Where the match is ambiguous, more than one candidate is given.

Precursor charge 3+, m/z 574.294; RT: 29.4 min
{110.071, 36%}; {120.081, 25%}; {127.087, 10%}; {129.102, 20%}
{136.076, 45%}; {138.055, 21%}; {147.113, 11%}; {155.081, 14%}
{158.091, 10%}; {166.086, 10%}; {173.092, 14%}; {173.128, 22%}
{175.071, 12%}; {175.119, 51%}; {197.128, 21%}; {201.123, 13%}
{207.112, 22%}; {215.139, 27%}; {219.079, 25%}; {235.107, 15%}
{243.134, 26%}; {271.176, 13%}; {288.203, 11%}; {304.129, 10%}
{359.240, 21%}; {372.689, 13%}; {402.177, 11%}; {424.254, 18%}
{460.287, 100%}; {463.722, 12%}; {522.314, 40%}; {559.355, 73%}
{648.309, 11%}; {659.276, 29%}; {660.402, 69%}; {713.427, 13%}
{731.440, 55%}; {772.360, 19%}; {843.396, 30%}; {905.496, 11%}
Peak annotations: 175.12 -> y(1) | 288.20 -> y(2) | 359.24 -> y(3) | 460.29 -> y(4) | 559.36 -> y(5) | 660.40 -> y(6) | 731.44 -> y(7) | 402.18 -> b(3) | 659.28 -> b(5) | 772.36 -> b(6) | 843.40 -> b(7) | 158.09 -> y(1)-NH3 | 271.18 -> y(2)-NH3 | 713.43 -> y(7)-H2O | 155.08 -> int AT-H2O | 173.09 -> int AT | 173.13 -> int TV-CO | 201.12 -> int TV | 215.14 -> int EI-CO | 219.08 -> int AM[+15.9949] | 243.13 -> int EI | 110.07 -> imm. H | 136.08 -> imm. Y
Top candidate: YTHQEIAM[+15.9949]ATVTALR (0.99)
Mods: oxidation on M8 | Elemental formula: C74H121N21O24S | Theoretical neutral mass: 1719.8614 Da | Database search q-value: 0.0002 | Precursor neutral mass: 1719.860 Da | Residues the ladder does not order: Y1-H3, Q4-E5

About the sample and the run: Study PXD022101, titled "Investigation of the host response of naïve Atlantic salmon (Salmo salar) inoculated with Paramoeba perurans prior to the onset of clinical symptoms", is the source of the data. The sample comes from Salmo salar. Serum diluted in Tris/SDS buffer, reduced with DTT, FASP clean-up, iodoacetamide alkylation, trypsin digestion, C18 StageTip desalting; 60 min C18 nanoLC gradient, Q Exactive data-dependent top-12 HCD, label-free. Conditions of this sample: material: blood serum. The proteins underwent trypsin digestion. Instrument: Q Exactive (fragmentation by HCD).